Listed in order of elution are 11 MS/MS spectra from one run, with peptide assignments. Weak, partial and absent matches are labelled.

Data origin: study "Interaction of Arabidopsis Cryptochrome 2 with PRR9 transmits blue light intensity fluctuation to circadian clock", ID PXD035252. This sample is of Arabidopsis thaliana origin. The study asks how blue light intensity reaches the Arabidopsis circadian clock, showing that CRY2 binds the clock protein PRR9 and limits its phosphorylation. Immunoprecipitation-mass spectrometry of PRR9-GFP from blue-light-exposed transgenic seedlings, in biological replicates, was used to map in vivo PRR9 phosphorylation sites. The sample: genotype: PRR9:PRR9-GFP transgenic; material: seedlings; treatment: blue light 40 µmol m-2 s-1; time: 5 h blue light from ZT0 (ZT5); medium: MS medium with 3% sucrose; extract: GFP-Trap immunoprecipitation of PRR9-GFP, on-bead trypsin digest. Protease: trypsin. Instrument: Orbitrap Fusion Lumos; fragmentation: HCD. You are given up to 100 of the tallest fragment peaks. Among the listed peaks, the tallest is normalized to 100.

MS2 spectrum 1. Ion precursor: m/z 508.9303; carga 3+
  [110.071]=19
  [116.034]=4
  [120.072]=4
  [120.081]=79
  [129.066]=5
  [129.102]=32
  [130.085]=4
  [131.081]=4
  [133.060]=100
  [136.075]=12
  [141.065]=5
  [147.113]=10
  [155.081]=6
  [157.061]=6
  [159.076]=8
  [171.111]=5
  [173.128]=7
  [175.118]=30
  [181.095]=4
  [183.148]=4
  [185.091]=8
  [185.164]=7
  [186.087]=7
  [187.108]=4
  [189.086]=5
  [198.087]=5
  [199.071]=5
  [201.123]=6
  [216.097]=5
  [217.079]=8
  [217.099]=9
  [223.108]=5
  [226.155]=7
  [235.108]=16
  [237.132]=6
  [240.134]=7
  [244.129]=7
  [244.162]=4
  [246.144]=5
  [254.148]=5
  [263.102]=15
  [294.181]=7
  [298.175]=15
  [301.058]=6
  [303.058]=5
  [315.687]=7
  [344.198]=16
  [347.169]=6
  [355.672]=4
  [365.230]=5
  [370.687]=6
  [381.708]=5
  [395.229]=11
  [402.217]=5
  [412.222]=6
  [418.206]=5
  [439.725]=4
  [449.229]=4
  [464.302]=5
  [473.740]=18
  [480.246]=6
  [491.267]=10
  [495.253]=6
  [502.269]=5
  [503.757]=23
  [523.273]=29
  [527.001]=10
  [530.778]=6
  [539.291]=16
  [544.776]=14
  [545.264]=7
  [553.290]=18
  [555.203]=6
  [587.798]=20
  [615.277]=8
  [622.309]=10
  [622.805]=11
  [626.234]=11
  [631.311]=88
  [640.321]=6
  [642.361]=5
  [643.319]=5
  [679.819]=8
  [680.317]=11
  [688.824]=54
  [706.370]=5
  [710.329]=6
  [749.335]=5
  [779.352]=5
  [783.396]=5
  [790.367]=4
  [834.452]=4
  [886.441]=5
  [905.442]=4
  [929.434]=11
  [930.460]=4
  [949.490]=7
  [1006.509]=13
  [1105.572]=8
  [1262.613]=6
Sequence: KVHVGQGQDGVSSIN
Assignment confidence: near certain, 99%
PTMs: none; Elemental formula: C63H105N21O23; Cleavages seen: 8 of 14; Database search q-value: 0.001
Assignments: 133.060 is y1; 246.144 is y2; 365.230 is b3; 464.302 is b4; 834.452 is b8; 949.490 is b9; 1006.509 is b10; 503.757 is b10 2+; 1105.572 is b11; 553.290 is b11 2+; 640.321 is b13 2+; 116.034 is y1-NH3; 544.776 is b11-NH3 2+; 587.798 is b12-H2O 2+; 1262.613 is b13-NH3; 631.311 is b13-H2O 2+; 244.129 is int. GVS; 110.071 is Imm-H

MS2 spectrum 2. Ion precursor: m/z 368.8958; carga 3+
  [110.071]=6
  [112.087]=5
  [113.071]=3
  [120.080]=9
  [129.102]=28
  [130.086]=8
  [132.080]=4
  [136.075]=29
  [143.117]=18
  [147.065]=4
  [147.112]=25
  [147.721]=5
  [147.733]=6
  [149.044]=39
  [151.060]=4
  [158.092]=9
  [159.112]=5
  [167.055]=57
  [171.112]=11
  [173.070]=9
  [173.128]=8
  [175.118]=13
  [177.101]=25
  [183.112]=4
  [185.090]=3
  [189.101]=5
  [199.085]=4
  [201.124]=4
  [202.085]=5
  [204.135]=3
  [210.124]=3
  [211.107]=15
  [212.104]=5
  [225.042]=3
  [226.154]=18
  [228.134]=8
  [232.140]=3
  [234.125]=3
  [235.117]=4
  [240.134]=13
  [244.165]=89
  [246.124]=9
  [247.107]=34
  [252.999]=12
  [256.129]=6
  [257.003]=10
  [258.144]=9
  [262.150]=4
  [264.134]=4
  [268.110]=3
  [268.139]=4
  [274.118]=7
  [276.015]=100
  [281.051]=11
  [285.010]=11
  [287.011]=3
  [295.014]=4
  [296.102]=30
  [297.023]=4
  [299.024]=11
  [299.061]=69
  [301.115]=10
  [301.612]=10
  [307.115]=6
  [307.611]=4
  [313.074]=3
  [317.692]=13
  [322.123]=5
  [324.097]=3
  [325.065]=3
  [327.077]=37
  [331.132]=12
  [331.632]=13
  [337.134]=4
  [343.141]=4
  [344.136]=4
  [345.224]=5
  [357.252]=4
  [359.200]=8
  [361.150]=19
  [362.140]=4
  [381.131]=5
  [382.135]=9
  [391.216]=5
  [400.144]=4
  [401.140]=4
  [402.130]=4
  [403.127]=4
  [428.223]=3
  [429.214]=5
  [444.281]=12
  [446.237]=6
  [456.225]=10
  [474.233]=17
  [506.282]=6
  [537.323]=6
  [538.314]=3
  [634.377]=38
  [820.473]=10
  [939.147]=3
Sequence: LGISVPHRPK picked at isotope +1
Assignment confidence: near certain, 99%
PTMs: none; Elemental formula: C50H86N16O12; Cleavages seen: 6 of 9; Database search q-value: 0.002
Assignments: 147.112 is y1; 244.165 is y2; 537.323 is y4; 634.377 is y5; 317.692 is y5 2+; 820.473 is y7; 171.112 is b2; 129.102 is y1-H2O; 130.086 is y1-NH3; 226.154 is y2-H2O; 143.117 is a2; 110.071 is Imm-H; 112.087 is Imm-R-NH3

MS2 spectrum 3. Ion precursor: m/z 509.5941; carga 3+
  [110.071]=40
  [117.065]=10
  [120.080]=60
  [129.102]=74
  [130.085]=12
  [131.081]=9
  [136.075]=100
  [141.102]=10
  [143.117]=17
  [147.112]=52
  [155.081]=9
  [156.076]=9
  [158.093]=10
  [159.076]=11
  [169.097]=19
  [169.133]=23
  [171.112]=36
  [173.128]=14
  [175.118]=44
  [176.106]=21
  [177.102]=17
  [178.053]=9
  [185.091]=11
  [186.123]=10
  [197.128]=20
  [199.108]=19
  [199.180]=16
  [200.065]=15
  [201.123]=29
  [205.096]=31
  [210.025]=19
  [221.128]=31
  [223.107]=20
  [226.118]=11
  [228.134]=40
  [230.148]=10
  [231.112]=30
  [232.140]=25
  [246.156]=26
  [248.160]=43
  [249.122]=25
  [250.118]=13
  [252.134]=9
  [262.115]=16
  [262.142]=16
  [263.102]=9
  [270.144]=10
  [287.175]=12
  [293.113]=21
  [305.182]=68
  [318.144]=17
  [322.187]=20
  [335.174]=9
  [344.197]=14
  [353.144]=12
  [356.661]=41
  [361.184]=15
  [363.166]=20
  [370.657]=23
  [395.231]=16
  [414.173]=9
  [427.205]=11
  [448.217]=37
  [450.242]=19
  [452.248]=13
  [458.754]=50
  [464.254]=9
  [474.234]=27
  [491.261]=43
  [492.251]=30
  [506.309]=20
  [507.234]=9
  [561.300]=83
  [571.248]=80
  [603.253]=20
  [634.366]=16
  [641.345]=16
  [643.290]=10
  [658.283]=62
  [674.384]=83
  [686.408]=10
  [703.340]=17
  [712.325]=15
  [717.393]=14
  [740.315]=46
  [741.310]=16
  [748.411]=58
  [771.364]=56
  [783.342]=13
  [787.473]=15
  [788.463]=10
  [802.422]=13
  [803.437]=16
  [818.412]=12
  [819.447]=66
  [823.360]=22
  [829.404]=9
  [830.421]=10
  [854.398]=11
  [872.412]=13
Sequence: [Carbamidomethyl]-STHGYHIILSEGR
Assignment confidence: likely, 65%
Alternatives: STH[Carbamidomethyl]GYHIILSEGR, long shot, 5%
Assignments (first sequence): 175.118 is y1; 232.140 is y2; 361.184 is y3; 448.217 is y4; 561.300 is y5; 674.384 is y6; 787.473 is y7; 641.345 is y11 2+; 603.253 is b5; 740.315 is b6; 370.657 is b6 2+; 427.205 is b7 2+; 158.093 is y1-NH3; 117.065 is a1; 110.071 is Imm-H; 136.075 is Imm-Y

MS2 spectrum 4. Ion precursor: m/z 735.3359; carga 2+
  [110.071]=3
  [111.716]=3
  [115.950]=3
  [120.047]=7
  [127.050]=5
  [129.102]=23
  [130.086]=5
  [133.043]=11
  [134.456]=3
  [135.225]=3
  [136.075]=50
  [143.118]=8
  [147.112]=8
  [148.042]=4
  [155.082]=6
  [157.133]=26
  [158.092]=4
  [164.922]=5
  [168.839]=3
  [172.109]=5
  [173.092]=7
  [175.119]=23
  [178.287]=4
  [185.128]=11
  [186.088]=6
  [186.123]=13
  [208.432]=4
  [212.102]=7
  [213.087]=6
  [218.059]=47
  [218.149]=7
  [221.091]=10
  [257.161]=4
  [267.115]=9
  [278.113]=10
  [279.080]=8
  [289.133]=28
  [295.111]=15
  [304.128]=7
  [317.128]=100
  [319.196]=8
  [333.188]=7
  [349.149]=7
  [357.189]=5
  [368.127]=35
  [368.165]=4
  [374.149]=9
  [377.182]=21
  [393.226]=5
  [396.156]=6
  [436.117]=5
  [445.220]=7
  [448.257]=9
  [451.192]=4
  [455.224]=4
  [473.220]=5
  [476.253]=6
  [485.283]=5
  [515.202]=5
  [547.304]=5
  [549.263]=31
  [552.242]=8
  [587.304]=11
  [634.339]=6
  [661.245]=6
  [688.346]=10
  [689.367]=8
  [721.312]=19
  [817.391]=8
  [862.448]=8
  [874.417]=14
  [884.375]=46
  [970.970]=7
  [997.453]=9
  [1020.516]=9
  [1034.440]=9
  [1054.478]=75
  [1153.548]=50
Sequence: C[Carbamidomethyl]GVVGIYGDSEASR
Assignment confidence: near certain, 99%
PTMs: carbamidomethylation on C1; Elemental formula: C60H96N18O23S; Cleavages seen: 9 of 13; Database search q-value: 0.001
Assignments: 175.119 is y1; 333.188 is y3; 549.263 is y5; 721.312 is y7; 884.375 is y8; 997.453 is y9; 1054.478 is y10; 1153.548 is y11; 218.059 is b2; 317.128 is b3; 473.220 is b5; 158.092 is y1-NH3; 133.043 is a1; 289.133 is a3; 445.220 is a5; 221.091 is int. YG; 136.075 is Imm-Y

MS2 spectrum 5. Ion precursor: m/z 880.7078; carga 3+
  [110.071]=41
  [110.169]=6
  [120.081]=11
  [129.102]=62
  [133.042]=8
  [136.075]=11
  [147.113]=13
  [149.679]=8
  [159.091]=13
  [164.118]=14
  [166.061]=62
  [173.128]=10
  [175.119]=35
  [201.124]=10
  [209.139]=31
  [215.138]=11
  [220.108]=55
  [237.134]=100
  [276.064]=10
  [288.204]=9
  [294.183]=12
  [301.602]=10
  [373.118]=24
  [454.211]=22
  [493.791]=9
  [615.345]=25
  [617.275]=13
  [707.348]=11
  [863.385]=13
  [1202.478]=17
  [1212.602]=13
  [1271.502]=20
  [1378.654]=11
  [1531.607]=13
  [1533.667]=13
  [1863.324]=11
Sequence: VHPDC[Carbamidomethyl]INASNPYHEC[Carbamidomethyl]VEYC[Carbamidomethyl]FK picked at isotope +1
Assignment confidence: likely, 65%
Alternatives: VHPDC[Carbamidomethyl]IN[Deamidated]ASNPYHEC[Carbamidomethyl]VEYC[Carbamidomethyl]FK, long shot, 15%; VHPDC[Carbamidomethyl]INASN[Deamidated]PYHEC[Carbamidomethyl]VEYC[Carbamidomethyl]FK, long shot, 5%
Assignments (first sequence): 147.113 is y1; 294.183 is y2; 454.211 is y3; 617.275 is y4; 1271.502 is y9; 237.134 is b2; 129.102 is y1-H2O; 209.139 is a2; 373.118 is int. PDC[Carbamidomethyl]; 110.071 is Imm-H; 120.081 is Imm-F; 133.042 is Imm-C(cam); 136.075 is Imm-Y

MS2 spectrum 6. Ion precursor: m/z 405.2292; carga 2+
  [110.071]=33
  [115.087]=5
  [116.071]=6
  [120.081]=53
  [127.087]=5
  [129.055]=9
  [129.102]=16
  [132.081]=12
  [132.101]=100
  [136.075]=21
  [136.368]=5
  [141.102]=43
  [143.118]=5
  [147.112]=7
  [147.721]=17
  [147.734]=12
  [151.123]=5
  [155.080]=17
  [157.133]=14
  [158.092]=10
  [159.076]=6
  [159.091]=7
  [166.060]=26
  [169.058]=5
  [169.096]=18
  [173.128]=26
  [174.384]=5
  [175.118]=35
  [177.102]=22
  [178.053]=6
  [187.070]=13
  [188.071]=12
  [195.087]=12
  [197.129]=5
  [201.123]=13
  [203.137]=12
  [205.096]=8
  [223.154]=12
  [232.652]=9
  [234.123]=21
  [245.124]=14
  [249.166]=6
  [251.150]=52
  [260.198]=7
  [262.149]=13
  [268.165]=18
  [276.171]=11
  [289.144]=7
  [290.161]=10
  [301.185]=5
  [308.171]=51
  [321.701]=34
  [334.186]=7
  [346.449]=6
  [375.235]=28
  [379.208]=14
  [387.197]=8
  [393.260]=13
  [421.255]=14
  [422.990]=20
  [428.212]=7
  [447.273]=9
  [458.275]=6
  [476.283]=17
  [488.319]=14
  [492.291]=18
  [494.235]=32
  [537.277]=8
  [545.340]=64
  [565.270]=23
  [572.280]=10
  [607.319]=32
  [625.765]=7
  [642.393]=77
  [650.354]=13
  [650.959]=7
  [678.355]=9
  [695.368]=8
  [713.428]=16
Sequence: IHGLADAL
Assignment confidence: near certain, 98%
PTMs: none; Elemental formula: C36H60N10O11; Cleavages seen: 6 of 7; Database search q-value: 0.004
Assignments: 132.101 is y1; 203.137 is y2; 251.150 is b2; 308.171 is b3; 421.255 is b4; 492.291 is b5; 607.319 is b6; 678.355 is b7; 290.161 is b3-H2O; 223.154 is a2; 393.260 is a4; 379.208 is int. HGLA; 110.071 is Imm-H

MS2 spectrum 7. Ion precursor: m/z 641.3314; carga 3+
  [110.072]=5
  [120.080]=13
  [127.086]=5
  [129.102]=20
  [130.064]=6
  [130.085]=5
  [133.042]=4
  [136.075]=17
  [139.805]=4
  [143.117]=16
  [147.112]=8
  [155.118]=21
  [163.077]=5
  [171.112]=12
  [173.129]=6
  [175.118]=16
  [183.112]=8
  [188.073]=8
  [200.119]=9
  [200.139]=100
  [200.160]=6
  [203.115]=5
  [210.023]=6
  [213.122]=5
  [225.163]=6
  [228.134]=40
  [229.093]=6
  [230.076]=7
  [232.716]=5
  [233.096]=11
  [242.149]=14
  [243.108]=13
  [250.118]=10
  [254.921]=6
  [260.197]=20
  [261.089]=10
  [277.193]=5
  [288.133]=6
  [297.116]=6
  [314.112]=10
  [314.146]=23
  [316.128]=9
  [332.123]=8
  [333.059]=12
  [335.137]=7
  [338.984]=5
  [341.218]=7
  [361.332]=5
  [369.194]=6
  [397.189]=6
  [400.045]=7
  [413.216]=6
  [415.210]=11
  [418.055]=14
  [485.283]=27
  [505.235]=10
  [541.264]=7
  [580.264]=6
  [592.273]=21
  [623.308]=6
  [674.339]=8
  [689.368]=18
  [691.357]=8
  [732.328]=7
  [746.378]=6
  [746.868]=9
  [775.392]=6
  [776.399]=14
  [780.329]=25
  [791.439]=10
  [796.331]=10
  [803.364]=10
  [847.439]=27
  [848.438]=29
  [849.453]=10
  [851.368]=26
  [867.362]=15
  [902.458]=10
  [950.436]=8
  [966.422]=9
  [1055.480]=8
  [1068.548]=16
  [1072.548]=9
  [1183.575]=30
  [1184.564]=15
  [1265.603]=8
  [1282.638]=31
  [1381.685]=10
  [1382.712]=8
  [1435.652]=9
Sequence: [Carbamidomethyl]-AVANQVVDNYYRPDLK
Assignment confidence: toss-up, 60%
Assignments: 147.112 is y1; 260.197 is y2; 791.439 is y6; 1068.548 is y8; 1183.575 is y9; 1282.638 is y10; 691.357 is y11 2+; 228.134 is b2; 413.216 is b4; 129.102 is y1-H2O; 130.085 is y1-NH3; 1265.603 is y10-NH3; 746.378 is y12-H2O 2+; 746.868 is y12-NH3 2+; 623.308 is b6-NH3; 200.139 is a2; 314.146 is int. ANQ; 136.075 is Imm-Y

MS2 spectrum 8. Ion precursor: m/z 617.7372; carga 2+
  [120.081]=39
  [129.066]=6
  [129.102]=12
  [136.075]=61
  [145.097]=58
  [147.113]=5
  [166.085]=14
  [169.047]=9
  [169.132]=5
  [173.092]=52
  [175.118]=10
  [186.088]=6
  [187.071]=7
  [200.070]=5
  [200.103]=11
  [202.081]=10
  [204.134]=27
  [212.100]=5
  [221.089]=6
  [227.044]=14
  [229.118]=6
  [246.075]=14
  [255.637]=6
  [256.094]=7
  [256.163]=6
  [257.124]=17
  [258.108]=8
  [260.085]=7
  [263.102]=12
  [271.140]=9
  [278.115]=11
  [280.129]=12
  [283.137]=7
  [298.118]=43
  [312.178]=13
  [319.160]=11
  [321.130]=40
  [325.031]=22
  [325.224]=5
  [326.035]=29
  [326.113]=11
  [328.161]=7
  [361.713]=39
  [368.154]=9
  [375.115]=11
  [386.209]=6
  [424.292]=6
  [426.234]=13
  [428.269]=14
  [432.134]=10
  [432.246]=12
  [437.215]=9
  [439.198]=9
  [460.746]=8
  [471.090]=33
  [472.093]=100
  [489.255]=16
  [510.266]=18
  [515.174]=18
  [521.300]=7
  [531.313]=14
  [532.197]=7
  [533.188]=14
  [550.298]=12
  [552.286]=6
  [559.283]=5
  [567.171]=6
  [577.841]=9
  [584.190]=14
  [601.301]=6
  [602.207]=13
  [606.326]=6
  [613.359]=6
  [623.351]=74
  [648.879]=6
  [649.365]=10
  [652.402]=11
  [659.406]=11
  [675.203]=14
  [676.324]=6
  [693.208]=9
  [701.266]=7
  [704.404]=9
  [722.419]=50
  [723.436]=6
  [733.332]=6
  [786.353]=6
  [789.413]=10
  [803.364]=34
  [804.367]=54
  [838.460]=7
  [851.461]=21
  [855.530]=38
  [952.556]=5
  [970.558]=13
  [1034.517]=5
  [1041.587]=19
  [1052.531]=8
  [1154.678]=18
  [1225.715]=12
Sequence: [Carbamidomethyl]-SDDGTC[Carbamidomethyl]VYNF
Assignment confidence: toss-up, 40%
Assignments: 166.085 is y1; 280.129 is y2; 260.085 is b2; 375.115 is b3; 432.134 is b4; 533.188 is b5; 693.208 is b6; 263.102 is y2-NH3; 515.174 is b5-H2O; 675.203 is b6-H2O; 120.081 is Imm-F; 136.075 is Imm-Y

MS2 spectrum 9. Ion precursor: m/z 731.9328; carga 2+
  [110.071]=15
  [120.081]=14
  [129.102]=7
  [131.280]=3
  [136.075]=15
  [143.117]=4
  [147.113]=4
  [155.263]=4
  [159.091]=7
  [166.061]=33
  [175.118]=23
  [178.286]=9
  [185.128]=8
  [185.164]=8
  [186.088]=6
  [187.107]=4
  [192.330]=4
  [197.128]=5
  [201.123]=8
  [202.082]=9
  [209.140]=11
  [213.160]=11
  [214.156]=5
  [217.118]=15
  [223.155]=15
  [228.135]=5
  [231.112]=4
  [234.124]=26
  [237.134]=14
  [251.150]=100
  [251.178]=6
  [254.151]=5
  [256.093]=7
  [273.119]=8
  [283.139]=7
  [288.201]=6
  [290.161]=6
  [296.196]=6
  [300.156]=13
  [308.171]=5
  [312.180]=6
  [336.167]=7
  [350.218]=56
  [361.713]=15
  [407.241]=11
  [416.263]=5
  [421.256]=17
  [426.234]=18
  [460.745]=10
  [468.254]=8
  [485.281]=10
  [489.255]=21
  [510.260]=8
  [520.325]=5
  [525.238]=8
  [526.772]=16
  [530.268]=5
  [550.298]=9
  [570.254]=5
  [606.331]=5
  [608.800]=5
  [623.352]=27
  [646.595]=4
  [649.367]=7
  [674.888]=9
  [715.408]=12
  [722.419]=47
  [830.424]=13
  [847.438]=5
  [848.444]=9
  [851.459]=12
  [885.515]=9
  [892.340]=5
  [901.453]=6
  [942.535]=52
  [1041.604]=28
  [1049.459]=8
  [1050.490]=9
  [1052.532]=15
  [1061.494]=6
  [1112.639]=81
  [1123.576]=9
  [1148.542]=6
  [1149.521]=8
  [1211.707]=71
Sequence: IHVAVGGLGIEQIR picked at isotope +1
Assignment confidence: near certain, 99%
PTMs: none; Elemental formula: C65H112N20O18; Cleavages seen: 10 of 13; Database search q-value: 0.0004
Assignments: 175.118 is y1; 288.201 is y2; 416.263 is y3; 715.408 is y6; 885.515 is y8; 942.535 is y9; 1041.604 is y10; 1112.639 is y11; 1211.707 is y12; 674.888 is y13 2+; 251.150 is b2; 350.218 is b3; 421.256 is b4; 520.325 is b5; 223.155 is a2; 722.419 is precursor-H2O 2+; 209.140 is int. HV-CO; 228.135 is int. AVG; 237.134 is int. HV; 300.156 is int. GIE; 308.171 is int. HVA; 407.241 is int. HVAV; 110.071 is Imm-H

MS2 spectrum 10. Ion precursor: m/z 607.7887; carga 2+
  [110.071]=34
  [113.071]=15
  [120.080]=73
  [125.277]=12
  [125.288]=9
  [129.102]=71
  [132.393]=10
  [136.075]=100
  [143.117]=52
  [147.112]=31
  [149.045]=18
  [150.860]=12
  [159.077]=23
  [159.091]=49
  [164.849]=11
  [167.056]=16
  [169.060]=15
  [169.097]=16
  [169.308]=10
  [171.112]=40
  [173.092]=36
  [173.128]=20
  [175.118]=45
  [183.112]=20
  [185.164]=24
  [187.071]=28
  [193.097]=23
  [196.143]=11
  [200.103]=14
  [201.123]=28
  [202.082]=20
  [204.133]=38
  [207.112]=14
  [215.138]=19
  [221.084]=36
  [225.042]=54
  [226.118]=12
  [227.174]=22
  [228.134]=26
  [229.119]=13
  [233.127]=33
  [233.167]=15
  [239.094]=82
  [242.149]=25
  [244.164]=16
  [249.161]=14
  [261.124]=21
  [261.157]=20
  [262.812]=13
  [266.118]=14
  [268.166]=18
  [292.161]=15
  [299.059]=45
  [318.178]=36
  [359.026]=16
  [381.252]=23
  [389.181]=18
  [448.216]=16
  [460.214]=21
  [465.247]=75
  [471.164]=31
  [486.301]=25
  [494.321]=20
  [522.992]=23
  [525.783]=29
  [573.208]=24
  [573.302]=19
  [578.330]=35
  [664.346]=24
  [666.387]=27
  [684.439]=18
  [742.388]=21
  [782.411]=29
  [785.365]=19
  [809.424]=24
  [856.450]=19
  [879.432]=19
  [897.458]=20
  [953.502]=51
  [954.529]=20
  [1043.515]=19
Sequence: EGMNGFIFNGK picked at isotope +1
Assignment confidence: near certain, 99%
PTMs: none; Elemental formula: C54H80N14O16S; Cleavages seen: 7 of 10; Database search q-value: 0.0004
Assignments: 147.112 is y1; 204.133 is y2; 318.178 is y3; 465.247 is y4; 578.330 is y5; 782.411 is y7; 187.071 is b2; 129.102 is y1-H2O; 448.216 is y4-NH3; 879.432 is y8-NH3; 169.060 is b2-H2O; 471.164 is b5-H2O; 159.077 is a2; 120.080 is Imm-F

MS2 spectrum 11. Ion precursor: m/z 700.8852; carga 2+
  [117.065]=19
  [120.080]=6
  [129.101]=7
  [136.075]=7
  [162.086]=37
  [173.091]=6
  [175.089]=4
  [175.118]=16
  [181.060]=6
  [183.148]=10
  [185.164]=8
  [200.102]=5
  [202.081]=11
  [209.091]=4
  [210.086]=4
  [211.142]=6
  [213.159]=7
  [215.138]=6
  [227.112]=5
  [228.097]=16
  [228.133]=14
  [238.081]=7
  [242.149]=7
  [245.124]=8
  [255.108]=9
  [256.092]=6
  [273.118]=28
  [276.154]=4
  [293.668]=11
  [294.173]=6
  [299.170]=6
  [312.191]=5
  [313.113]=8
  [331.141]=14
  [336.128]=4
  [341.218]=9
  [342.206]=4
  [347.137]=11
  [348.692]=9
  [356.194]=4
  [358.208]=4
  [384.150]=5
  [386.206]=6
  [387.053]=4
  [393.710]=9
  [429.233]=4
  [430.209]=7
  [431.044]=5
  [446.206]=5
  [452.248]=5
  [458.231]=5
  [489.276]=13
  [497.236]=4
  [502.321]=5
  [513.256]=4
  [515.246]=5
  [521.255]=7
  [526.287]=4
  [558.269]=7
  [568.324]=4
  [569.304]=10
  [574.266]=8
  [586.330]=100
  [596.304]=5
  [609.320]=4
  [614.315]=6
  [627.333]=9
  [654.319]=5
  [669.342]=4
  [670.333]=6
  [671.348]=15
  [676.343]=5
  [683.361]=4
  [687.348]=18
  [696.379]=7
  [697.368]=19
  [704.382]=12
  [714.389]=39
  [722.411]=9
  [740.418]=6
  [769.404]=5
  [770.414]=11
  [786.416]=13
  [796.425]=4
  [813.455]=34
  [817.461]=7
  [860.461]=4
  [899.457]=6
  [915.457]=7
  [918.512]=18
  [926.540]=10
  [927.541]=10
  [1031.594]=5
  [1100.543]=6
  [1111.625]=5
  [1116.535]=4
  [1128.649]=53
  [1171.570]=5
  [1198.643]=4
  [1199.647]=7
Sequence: [Carbamidomethyl]-SQPLTISDLIEK
Assignment confidence: likely, 70%
Assignments: 276.154 is y2; 502.321 is y4; 704.382 is y6; 817.461 is y7; 918.512 is y8; 1031.594 is y9; 1128.649 is y10; 273.118 is b2; 129.101 is y1-H2O; 687.348 is y6-NH3; 1111.625 is y10-NH3; 255.108 is b2-H2O; 256.092 is b2-NH3; 117.065 is a1; 245.124 is a2; 312.191 is int. PLT; 429.233 is int. ISDL; 627.333 is int. PLTISD